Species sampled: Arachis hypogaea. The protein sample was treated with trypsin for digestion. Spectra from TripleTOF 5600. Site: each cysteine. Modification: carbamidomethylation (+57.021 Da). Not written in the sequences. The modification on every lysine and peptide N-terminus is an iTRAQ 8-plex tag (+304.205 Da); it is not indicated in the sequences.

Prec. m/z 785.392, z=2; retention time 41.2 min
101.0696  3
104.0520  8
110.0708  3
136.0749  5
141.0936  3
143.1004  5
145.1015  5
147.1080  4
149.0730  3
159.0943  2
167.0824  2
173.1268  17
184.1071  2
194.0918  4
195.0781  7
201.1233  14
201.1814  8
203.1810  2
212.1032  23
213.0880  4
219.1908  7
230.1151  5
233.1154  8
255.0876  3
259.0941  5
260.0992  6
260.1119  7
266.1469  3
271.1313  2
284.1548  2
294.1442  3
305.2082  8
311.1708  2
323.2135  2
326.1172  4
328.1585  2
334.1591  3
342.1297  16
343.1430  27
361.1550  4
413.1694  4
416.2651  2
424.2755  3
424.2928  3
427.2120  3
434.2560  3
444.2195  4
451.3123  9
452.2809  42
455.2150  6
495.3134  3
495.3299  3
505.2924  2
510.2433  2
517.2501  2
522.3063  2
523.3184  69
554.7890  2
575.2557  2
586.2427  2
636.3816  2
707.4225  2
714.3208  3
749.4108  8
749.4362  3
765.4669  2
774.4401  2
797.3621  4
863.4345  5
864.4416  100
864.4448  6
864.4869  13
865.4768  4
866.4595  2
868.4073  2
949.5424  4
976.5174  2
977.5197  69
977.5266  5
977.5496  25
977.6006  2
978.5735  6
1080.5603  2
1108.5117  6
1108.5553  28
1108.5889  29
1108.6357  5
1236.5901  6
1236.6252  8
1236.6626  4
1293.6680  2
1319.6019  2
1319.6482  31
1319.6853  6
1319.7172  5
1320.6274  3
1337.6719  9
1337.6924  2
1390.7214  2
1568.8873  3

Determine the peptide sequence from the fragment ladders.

The neutral mass calculated from the precursor m/z 785.392 and charge 2+ is 1568.769 Da.

The b series goes from the N-terminus, and its starting value is a proton (1.007):
b1 452.2809: +451.2736 = F with the terminal +304.21
b2 523.3184: +71.0375 = A
b4 749.4108: +226.0924 = a gap that may be E + P (this step gives no order)
b5 864.4416: +115.0308 = D
b6 977.5266: +113.0850 = L/I
b7 1108.5553: +131.0287 = M
b8 1236.6252: +128.0699 = Q
b9 1337.6719: +101.0467 = T
Taking water and the last b ion from MH+ leaves 214.09 = a gap that may be D + V (this step gives no order)

Reading, N- to C-terminus: FA(226.0924 Da)DLMQT(214.09 Da) (unresolved stretches are given as masses). L = Leu or Ile.

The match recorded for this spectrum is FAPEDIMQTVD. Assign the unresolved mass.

- PE: calculated 226.095, observed 226.0924
- VD: calculated 214.095, observed 214.09
Its calculated mass is 1568.770 Da, and the precursor gives 1568.769.

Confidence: very high
Matched peaks: 101.0696 (immonium Q); 104.0520 (immonium M); 233.1154 (y_2); 334.1591 (y_3); 342.1297 (int PED); 343.1430 (int MQT-H2O); 361.1550 (int MQT); 413.1694 (int APED); 452.2809 (b_1); 455.2150 (int PEDI); 523.3184 (b_2); 575.2557 (y_5-H2O); 749.4108 (b_4); 864.4416 (b_5); 977.5266 (b_6); 1108.5553 (b_7); 1236.6252 (b_8); 1337.6719 (b_9)